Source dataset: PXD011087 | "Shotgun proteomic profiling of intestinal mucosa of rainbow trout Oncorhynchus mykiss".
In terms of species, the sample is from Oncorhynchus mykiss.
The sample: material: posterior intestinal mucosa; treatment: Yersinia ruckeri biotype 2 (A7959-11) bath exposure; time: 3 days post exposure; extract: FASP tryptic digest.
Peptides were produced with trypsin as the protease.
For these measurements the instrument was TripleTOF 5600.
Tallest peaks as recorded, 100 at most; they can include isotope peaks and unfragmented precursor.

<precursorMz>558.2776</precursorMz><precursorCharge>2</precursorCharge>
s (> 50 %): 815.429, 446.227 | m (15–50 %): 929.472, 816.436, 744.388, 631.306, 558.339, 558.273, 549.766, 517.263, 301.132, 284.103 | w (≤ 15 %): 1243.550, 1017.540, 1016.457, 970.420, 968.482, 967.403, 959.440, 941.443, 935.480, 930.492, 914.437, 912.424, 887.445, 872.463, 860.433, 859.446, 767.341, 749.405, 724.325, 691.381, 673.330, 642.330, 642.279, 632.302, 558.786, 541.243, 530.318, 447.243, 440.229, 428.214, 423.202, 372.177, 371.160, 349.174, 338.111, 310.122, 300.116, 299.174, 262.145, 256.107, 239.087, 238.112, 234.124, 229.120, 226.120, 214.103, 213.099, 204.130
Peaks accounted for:
262.15 y2
284.10 b2-17
299.17 internal NAL
301.13 b2
349.17 y3
371.16 internal APSD
428.21 y4-18
446.23 y4
517.26 y5
549.77 p-17^2
631.31 y6
744.39 y7
815.43 y8
816.44 y8+i
929.47 y9
What it could be:
1. WNALNAPSDK (99%)
Elemental formula: C49H74N14O16
Calculated mass: 1114.5407 Da
Precursor error: -0.1 ppm
Precursor neutral mass: 1114.541 Da
Residues the ladder does not order: D9-K10